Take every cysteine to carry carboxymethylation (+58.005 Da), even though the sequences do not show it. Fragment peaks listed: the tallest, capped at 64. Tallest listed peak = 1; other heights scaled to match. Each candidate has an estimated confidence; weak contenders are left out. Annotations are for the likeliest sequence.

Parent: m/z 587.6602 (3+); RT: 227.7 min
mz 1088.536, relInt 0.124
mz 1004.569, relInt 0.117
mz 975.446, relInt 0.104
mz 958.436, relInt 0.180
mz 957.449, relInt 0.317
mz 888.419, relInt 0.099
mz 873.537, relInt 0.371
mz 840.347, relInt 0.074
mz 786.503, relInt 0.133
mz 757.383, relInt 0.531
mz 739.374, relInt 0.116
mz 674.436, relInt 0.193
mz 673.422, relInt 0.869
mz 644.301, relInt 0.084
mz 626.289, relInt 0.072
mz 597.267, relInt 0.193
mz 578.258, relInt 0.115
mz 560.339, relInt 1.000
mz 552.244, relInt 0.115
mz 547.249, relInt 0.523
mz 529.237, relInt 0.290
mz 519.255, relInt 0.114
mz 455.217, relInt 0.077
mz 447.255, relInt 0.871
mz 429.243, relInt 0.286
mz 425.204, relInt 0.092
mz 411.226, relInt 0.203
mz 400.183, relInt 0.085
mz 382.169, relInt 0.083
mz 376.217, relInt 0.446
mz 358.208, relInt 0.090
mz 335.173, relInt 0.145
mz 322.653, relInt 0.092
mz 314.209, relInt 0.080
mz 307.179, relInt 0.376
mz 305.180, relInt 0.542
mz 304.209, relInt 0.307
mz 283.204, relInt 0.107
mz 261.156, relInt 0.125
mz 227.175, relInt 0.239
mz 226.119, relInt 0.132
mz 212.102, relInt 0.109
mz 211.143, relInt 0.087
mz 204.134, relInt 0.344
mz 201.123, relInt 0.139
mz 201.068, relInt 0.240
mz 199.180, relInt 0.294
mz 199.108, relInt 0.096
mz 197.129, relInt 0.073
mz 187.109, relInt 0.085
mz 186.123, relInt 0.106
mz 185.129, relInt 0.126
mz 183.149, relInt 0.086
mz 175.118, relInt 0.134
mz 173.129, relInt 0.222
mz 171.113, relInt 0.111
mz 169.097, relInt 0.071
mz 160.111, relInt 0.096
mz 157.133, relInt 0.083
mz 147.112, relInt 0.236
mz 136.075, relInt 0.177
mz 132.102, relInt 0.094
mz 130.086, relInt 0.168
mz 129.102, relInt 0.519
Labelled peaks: y1 at 147.112 | y2 at 204.134 | y3 at 305.180 | y4 at 376.217 | y5 at 447.255 | y6 at 560.339 | y7 at 673.422 | y8 at 786.503 | y9 at 873.537 | y10 at 1004.569 | b2 at 199.108 | b4 at 400.183 | b5 at 547.249 | b6 at 644.301 | b7 at 757.383 | b8 at 888.419 | b10 at 1088.536 | y1-H2O at 129.102 | y1-NH3 at 130.086 | y2-H2O at 186.123 | y2-NH3 at 187.109 | y4-H2O at 358.208 | y5-H2O at 429.243 | b4-H2O at 382.169 | b5-H2O at 529.237 | b6-H2O at 626.289 | b7-H2O at 739.374 | b9-H2O at 957.449 | b9-NH3 at 958.436 | a2 at 171.113 | a5 at 519.255 | int. LA-CO at 157.133 | int. SL-CO at 173.129 | int. PL-CO at 183.149 | int. LA at 185.129 | int. LL-CO at 199.180 | int. SL at 201.123 | int. PL at 211.143 | int. PN at 212.102 | int. LL at 227.175
Proposed peptide: TPNSFPLMSLLLAATGK (confidence 98%)
Theoretical neutral mass: 1759.9542 Da
Explained intensity: 75%
Bond coverage: 14 of 16
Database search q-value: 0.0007
Protein: NADH-ubiquinone oxidoreductase chain 5 (ND5, A0A0U1XMA2)
Precursor neutral mass: 1759.959 Da
Stretches of unproven order: T1-P2, N3-S4

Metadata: The study covers Callithrix jacchus and Mus musculus. The sample: health: normal; time: adult; extract: postsynaptic density fraction. The digestion used trypsin. The measurements used Q Exactive HF-X as the mass spectrometer and HCD for fragmentation.